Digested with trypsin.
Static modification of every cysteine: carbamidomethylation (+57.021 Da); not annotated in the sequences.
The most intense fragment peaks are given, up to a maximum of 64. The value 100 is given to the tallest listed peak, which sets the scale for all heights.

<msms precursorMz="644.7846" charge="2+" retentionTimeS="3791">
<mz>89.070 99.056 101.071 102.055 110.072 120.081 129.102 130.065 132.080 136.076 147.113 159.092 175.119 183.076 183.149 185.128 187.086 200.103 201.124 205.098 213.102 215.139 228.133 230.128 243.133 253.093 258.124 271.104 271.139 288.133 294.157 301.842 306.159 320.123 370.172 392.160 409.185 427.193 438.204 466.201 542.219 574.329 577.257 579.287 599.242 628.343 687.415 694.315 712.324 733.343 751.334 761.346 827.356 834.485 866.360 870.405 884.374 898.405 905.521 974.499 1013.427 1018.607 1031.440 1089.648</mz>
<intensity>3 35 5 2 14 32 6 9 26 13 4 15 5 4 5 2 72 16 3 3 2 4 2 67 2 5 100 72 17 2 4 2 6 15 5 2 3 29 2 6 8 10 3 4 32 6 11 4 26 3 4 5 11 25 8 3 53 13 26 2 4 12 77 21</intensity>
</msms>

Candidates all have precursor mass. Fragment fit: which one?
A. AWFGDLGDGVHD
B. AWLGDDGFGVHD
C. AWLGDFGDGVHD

A, namely AWFGDLGDGVHD. b and y ions matched to peaks: 10 for A, 5 for B and 7 for C.

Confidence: firm
Ions assigned: 110.07 (imm. H), 120.08 (imm. F), 159.09 (imm. W), 205.10 (int. FG), 230.13 (a2), 253.09 (y2-H2O), 258.12 (b2), 271.10 (y2), 294.16 (int. GVH), 320.12 (int. FGD), 370.17 (y3), 409.19 (y4-H2O), 427.19 (y4), 542.22 (y5), 599.24 (y6), 694.32 (y7-H2O), 712.32 (y7), 827.36 (y8), 866.36 (y9-H2O), 884.37 (y9), 1013.43 (y10-H2O), 1031.44 (y10)